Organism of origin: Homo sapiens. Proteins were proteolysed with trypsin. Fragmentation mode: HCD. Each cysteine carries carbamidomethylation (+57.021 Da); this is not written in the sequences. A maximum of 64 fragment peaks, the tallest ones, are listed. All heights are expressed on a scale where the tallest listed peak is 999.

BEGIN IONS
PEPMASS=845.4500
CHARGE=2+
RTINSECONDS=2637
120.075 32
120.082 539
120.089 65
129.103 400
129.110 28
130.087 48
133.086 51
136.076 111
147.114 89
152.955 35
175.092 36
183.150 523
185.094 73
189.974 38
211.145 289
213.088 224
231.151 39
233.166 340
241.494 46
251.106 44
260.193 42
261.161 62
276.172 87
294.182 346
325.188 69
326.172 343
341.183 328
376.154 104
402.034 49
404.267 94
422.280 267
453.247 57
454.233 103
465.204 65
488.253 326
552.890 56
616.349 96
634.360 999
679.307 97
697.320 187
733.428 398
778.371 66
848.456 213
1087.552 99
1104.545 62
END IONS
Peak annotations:
m/z 147.114: y1
m/z 294.182: y2
m/z 422.280: y3
m/z 634.360: y5
m/z 733.428: y6
m/z 848.456: y7
m/z 261.161: b2
m/z 129.103: y1-18
m/z 130.087: y1-17
m/z 276.172: y2-18
m/z 404.267: y3-18
m/z 616.349: y5-18
m/z 1087.552: y9-17
m/z 233.166: a2
m/z 183.150: int(PL-28)
m/z 185.094: int(PD-28)
m/z 211.145: int(PL)
m/z 213.088: int(PD)
m/z 326.172: int(PLN[+0.9840])
m/z 341.183: int(PDK)
m/z 454.233: int(PLN[+0.9840]Q)
m/z 488.253: int(PDKF)
m/z 697.320: int(PLN[+0.9840]QQD)
m/z 120.082: imm(F)
Match: LFPLN[+0.9840]QQDVPDKFK
Match confidence: 0.45
Other candidates: LFPLNQ[+0.9840]QDVPDKFK (prob. 0.30); LFPLNQQ[+0.9840]DVPDKFK (prob. 0.20)
Protein: Translation initiation factor eIF2B subunit alpha (EIF2B1, Q14232); Species: Homo sapiens; Precursor neutral mass: 1688.885 Da